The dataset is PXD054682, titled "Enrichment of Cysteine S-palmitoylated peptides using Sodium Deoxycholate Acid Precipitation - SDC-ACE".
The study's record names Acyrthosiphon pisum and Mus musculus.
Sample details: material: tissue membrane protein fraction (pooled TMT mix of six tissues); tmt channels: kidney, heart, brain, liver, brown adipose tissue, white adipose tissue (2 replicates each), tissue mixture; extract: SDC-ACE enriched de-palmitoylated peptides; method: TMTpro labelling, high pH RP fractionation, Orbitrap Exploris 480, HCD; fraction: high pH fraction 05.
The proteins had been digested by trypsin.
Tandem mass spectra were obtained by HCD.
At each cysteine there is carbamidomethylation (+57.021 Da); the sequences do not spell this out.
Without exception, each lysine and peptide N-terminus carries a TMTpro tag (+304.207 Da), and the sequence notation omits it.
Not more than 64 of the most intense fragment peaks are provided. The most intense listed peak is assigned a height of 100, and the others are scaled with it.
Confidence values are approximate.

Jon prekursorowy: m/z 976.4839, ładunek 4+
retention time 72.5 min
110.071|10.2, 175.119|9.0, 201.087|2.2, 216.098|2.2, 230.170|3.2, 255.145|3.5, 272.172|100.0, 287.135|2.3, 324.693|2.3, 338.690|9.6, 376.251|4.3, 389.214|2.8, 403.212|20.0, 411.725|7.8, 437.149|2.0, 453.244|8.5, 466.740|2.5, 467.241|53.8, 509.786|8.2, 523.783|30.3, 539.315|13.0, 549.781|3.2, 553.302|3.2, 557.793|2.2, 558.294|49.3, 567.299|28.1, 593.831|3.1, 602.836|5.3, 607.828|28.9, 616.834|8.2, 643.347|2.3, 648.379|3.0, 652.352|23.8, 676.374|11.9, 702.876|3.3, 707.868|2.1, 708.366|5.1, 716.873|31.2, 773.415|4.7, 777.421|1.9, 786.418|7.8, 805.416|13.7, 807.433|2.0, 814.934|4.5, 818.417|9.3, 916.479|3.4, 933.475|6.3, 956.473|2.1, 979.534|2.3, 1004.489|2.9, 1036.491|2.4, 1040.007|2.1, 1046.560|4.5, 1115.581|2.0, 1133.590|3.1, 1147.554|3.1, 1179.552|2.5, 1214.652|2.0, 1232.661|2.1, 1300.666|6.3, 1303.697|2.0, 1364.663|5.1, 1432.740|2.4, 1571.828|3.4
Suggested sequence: AYHEQLSVAEITNACFEPANQM(ox)VKCDPR (prob. 0.99)
Molecular formula: C155[13C]14H266N42[15N]4O53S3
Mass error: +0.5 ppm
Intensity explained: 89%
Observed mass: 3901.906 Da
Ion assignments: 110.07 = Imm-H, 175.12 = y1+, 201.09 = internal AE, 216.10 = internal TN, 255.15 = y2-NH3+, 272.17 = y2+, 287.14 = internal TNA, 338.69 = b3++, 376.25 = b1+, 403.21 = b4++, 437.15 = internal CFE, 467.24 = b5++, 523.78 = b6++, 539.32 = b2+, 558.29 = b7-H2O++, 567.30 = b7++, 607.83 = b8-H2O++, 616.83 = b8++, 643.35 = b9-H2O++, 648.38 = a3+, 652.35 = b9++, 676.37 = b3+, 707.87 = b10-H2O++, 708.37 = b10-NH3++, 716.87 = b10++, 773.42 = b11++, 777.42 = a4+, 786.42 = y11-CH4SO++, 805.42 = b4+, 807.43 = internal VKCD, 814.93 = b12-H2O++, 818.42 = y11++, 916.48 = b14++, 933.48 = b5+, 956.47 = y13++, 979.53 = y5+, 1004.49 = y14-CH4SO++, 1036.49 = y14++, 1046.56 = b6+, 1115.58 = b7-H2O+, 1133.59 = b7+, 1147.55 = y17-CH4SO++, 1179.55 = y17++, 1214.65 = b8-H2O+, 1232.66 = b8+, 1303.70 = b9+, 1432.74 = b10+, 1571.83 = y11-CH4SO+